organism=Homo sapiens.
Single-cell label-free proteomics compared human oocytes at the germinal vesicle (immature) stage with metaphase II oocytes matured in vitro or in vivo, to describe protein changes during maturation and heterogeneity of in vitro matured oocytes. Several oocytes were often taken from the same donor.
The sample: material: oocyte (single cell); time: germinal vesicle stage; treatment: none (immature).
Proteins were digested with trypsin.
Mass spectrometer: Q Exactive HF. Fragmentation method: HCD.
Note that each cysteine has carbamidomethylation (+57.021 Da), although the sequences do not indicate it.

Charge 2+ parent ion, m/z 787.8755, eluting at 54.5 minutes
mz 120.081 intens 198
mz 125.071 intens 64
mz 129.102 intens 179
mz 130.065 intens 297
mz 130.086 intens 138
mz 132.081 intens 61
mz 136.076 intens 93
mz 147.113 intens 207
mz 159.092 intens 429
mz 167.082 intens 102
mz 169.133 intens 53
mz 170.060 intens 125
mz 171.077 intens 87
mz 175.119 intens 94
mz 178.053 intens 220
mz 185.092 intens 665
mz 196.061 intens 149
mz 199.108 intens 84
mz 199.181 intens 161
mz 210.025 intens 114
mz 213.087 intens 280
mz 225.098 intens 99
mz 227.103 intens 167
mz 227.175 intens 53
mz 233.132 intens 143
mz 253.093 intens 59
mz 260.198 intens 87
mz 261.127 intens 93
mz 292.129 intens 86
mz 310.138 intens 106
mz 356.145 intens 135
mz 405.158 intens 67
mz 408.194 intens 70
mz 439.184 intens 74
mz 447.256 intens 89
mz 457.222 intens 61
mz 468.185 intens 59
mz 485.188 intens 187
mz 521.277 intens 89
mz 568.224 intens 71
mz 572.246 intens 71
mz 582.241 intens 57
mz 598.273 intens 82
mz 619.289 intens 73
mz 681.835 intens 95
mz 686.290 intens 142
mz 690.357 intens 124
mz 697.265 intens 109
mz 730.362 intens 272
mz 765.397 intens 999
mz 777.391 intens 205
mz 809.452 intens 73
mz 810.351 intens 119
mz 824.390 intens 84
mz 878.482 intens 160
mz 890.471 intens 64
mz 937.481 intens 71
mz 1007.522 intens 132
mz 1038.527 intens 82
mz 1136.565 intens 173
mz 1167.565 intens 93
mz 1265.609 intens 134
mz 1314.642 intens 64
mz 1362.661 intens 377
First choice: DPPEEEIPFCTLK - 99%
Modifications: only the fixed ones | Calculated monoisotopic mass: 1573.7334 Da | Error: +1.9 ppm | Share of listed intensity explained: 59% | Bond coverage: 10 of 12 | From protein: Ubiquitin-like modifier-activating enzyme 6 (UBA6, A0AVT1) | Residues: 616-628 | Precursor neutral mass: 1573.736 Da
Interpreted peaks: 120.08: imm F, 129.10: y1-H2O, 130.09: y1-NH3, 147.11: y1, 185.09: a2, 199.11: internal PE-CO, 213.09: b2, 227.10: internal PE, 260.20: y2, 292.13: b3-H2O, 310.14: b3, 356.15: internal PEE, 405.16: internal PFC, 439.18: b4, 485.19: internal PEEE, 521.28: y4, 568.22: b5, 582.24: internal PPEEE, 598.27: internal PEEEI, 619.29: internal PFCTL, 681.84: y11^2, 697.27: b6, 730.36: y12^2, 765.40: y6, 810.35: b7, 878.48: y7, 1007.52: y8, 1136.57: y9, 1265.61: y10, 1362.66: y11